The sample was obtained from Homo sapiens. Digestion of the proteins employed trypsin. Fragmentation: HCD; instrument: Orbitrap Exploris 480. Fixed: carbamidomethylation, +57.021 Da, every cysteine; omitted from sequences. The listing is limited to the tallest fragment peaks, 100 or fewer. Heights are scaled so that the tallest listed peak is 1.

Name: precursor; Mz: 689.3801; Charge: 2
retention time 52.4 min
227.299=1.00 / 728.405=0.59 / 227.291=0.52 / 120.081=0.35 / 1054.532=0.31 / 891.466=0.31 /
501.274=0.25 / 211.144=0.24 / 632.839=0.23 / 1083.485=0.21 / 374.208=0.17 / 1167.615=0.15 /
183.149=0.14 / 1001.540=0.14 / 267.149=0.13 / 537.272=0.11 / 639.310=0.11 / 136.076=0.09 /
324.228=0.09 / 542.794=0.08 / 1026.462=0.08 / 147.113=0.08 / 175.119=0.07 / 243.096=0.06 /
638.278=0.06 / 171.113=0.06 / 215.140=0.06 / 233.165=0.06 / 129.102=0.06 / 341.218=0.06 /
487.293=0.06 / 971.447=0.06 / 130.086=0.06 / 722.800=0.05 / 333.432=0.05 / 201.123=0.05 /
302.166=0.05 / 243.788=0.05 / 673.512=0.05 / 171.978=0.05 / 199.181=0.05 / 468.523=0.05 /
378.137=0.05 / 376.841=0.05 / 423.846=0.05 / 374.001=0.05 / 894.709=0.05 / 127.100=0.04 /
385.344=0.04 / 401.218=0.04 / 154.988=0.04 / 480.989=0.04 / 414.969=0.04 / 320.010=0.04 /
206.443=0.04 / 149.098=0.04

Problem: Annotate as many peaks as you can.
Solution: y1+ +R at 175.119, y7+ at 728.405, y8+ +Y at 891.466, y9+ +Y at 1054.532, y10+ +L at 1167.615, y11++ +P at 632.839, b2+ +IP at 211.144, b3+ +L at 324.228, b4+ +Y at 487.293, a2+ at 183.149, PLY internal at 374.208, PLYY internal at 537.272, Imm-Y at 136.076

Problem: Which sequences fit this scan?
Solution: IPLYYPNAGLTR, probability 99%

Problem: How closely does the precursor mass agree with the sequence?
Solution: Error in ppm: +0.3 (calculated m/z 689.3799).

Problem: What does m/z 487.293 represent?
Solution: m/z 487.293 corresponds to b4+, i.e. the first 4 residues (IPLY), charge 1+.

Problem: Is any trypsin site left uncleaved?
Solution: No missed cleavages.